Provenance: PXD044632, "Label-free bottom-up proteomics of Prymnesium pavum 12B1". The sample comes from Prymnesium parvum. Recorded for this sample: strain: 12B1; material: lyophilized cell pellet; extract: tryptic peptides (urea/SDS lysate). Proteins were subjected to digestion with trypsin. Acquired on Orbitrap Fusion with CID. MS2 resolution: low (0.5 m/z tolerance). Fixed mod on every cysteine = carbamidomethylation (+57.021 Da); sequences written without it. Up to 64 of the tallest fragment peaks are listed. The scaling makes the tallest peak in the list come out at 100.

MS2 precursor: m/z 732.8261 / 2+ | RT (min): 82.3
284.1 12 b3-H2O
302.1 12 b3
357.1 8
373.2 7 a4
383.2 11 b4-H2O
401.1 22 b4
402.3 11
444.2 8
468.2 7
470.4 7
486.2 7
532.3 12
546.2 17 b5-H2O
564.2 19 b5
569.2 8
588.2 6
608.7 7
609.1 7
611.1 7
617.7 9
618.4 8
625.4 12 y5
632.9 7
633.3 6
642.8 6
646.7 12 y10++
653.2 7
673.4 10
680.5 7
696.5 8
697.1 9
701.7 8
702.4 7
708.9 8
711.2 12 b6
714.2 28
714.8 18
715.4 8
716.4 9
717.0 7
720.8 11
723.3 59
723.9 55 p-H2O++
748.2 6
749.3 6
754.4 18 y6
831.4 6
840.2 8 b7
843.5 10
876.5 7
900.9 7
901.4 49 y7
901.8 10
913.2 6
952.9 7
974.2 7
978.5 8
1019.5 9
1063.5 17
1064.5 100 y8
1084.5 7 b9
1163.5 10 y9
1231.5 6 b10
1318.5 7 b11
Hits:
1. ATEVYFEEDFSK (prob. 0.99)
Modified residues: none; Elemental formula: C67H93N13O24; Calculated mass: 1463.6456 Da; Intensity explained: 47%; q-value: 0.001; Taxon: Prymnesium parvum; Measured neutral mass: 1463.638 Da; Cleavage: one end was not made by the enzyme; Order not shown by the fragments: A1-T2, E8-D9